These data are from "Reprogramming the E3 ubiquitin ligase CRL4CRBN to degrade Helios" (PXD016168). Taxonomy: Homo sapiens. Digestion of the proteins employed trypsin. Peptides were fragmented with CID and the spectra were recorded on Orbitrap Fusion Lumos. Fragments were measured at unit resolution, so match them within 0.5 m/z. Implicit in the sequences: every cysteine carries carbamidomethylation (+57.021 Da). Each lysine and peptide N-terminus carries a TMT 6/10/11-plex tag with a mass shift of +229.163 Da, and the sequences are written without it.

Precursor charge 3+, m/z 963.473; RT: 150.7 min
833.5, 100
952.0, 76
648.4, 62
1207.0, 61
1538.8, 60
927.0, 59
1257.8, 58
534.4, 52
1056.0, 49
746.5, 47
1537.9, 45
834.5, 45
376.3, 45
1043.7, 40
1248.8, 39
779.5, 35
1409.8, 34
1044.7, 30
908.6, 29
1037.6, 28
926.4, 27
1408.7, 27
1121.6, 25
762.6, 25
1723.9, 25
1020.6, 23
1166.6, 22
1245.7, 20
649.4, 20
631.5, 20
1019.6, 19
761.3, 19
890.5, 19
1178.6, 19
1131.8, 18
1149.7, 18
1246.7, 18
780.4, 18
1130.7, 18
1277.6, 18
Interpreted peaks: 376.3: y1 +K | 534.4: y3 +GT | 648.4: y4 +N | 779.5: y5 +M | 908.6: y6 +E | 1037.6: y7 +E | 1166.6: y8 +E | 746.5: b4 | 833.5: b5 +S | 1043.7: b7 +PL | 1130.7: b8 +S | 1245.7: b9 +D | 1408.7: b10 +Y | 1537.9: b11 +E | 926.4: b14(2+) +GQE | 1207.0: b19(2+) | 631.5: y4-17 | 762.6: y5-17 | 890.5: y6-18 | 1020.6: y7-17 | 1149.7: y8-17 | 1277.6: y9-17 | 1019.6: y7-18 or y16-18(2+) | 649.4: y4 iso1 | 780.4: y5 iso1 | 834.5: b5 iso1 | 1044.7: b7 iso1 | 1246.7: b9 iso1
Plausible peptides:
- LQQFSPLSDYEGQEEEMNGTK | very strong
Elemental formula: C119[13C]8H196N28[15N]2O44S; Order not fixed by the main ion series: L1-F4, P6-L7, G12-Q13